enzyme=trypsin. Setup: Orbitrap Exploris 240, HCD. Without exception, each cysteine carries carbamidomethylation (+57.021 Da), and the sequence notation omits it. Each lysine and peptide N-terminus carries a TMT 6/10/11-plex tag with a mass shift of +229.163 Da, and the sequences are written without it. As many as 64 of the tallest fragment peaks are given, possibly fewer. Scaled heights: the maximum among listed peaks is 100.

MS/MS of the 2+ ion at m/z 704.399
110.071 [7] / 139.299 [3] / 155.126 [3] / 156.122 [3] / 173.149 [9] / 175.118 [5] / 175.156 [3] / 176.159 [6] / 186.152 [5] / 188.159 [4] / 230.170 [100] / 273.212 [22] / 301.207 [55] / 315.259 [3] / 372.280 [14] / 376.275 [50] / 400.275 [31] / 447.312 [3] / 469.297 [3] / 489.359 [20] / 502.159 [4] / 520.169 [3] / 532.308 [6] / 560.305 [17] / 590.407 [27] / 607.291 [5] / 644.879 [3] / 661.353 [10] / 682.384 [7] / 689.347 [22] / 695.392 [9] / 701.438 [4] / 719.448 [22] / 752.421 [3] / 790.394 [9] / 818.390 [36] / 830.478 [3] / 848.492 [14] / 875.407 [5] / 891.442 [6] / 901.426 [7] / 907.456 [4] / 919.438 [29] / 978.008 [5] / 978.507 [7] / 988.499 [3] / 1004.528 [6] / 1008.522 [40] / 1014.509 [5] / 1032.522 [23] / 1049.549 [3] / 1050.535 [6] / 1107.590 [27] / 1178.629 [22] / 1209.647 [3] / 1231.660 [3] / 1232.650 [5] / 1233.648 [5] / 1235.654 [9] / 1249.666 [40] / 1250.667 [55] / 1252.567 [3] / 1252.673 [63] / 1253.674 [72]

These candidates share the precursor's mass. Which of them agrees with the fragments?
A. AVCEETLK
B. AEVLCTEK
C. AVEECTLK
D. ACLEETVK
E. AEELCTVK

AVCEETLK, candidate A. How many b and y ions match? 14 for A, 4 for B, 10 for C, 4 for D and 4 for E.

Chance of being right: 99%
Peak labels: 376.28 is y1 +K | 489.36 is y2 +L | 590.41 is y3 +T | 719.45 is y4 +E | 848.49 is y5 +E | 1008.52 is y6 +C | 1107.59 is y7 +V | 301.21 is b1 +A | 400.28 is b2 +V | 560.31 is b3 +C | 689.35 is b4 +E | 818.39 is b5 +E | 919.44 is b6 +T | 1032.52 is b7 +L | 701.44 is y4-H2O | 830.48 is y5-H2O | 901.43 is b6-H2O | 1014.51 is b7-H2O | 273.21 is a1 | 372.28 is a2 | 532.31 is a3 | 661.35 is a4 | 790.39 is a5 | 891.44 is a6 | 1004.53 is a7 | 695.39 is p-H2O++ | 520.17 is internal-CEET | 230.17 is whole tag